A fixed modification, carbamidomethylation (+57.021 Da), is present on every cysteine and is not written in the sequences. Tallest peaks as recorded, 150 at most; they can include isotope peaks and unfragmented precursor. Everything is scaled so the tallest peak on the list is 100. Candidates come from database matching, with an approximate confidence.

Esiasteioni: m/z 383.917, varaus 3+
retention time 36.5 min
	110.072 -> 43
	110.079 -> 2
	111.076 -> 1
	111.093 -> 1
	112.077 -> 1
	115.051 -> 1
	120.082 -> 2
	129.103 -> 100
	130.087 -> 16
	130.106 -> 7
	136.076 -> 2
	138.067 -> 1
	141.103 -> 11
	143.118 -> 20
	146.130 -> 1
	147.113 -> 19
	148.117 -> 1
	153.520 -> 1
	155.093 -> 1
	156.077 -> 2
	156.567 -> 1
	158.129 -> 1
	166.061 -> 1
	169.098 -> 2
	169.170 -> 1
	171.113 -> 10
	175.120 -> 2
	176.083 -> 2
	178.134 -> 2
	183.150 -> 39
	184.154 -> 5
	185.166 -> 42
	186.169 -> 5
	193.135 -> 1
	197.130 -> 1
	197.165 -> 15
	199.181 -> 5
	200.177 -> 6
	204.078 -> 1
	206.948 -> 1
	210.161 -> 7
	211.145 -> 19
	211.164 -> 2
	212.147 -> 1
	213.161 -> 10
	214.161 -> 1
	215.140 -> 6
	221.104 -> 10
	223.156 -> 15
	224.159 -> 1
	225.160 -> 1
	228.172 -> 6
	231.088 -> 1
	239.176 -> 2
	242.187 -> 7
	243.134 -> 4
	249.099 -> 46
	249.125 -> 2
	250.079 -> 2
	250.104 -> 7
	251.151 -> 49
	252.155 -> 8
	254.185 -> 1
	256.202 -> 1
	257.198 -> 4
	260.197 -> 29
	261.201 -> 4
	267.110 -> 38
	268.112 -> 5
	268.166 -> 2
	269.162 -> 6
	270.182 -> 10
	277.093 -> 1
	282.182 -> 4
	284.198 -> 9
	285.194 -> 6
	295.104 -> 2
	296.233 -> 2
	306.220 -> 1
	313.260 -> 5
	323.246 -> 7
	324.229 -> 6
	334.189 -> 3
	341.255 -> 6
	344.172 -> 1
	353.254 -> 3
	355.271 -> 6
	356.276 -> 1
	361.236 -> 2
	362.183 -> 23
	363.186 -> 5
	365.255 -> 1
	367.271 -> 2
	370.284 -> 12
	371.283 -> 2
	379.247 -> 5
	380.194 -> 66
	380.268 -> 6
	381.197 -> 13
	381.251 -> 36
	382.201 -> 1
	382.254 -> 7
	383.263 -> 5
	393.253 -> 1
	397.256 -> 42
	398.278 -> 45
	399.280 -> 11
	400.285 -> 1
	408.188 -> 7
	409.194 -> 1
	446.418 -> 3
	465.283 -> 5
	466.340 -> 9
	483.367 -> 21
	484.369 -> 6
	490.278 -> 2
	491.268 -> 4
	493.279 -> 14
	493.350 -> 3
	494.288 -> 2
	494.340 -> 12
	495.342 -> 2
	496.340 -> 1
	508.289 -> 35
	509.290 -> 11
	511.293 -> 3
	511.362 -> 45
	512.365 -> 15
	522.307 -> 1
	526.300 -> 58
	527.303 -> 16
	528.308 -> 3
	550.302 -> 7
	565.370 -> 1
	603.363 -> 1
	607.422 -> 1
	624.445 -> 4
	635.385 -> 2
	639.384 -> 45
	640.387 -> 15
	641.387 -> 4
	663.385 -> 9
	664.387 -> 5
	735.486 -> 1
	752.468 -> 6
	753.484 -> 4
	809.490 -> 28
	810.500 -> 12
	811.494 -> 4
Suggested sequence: KVIGIIEHLK (prob. 99%)
Measured neutral mass: 1148.729 Da | Residues whose order the peaks leave open: K1-V2
Explained peaks: H immonium 110.072, H immonium+i 111.076, y1-H2O 129.103, y1-NH3 130.087, y1-H2O+i 130.106, int IG-CO 143.118, y1 147.113, y1+i 148.117, int IG 171.113, int VI-CO 185.166, int VI-CO+i 186.169, a2 200.177, b2-H2O 210.161, b2-NH3 211.145, b2-H2O+i 211.164, b2-NH3+i 212.147, int VI 213.161, int VI+i 214.161, int IE-CO 215.140, int HL-CO 223.156, int HL-CO+i 224.159, b2 228.172, y2-H2O 242.187, int IE 243.134, int EH-H2O 249.099, int EH-H2O+i 250.104, int HL 251.151, int HL+i 252.155, y2 260.197, y2+i 261.201, int EH 267.110, int EH+i 268.112, int VIG 270.182, int IGI 284.198, a3 313.260, b3-H2O 323.246, b3-NH3 324.229, b3 341.255, int IEH-H2O 362.183, int IEH-H2O+i 363.186, a4 370.284, a4+i 371.283, y3-H2O 379.247, int IEH 380.194, b4-H2O 380.268, int IEH+i 381.197, b4-NH3 381.251, int IEH+2i 382.201, b4-NH3+i 382.254, int VIGI 383.263, y3 397.256, b4 398.278, b4+i 399.280, b4+2i 400.285, a5 483.367, a5+i 484.369, int IIEH 493.279, b5-H2O 493.350, b5-NH3 494.340, b5-NH3+i 495.342, b5-NH3+2i 496.340, y4-H2O 508.289, y4-H2O+i 509.290, b5 511.362, b5+i 512.365, y4 526.300, y4+i 527.303, y4+2i 528.308, b6-NH3 607.422, b6 624.445, y5 639.384, y5+i 640.387, y5+2i 641.387, y6 752.468, b7 753.484, y7 809.490, y7+i 810.500

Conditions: Source organism: Homo sapiens. Proteins were subjected to digestion with trypsin. Fragment ions were generated by HCD.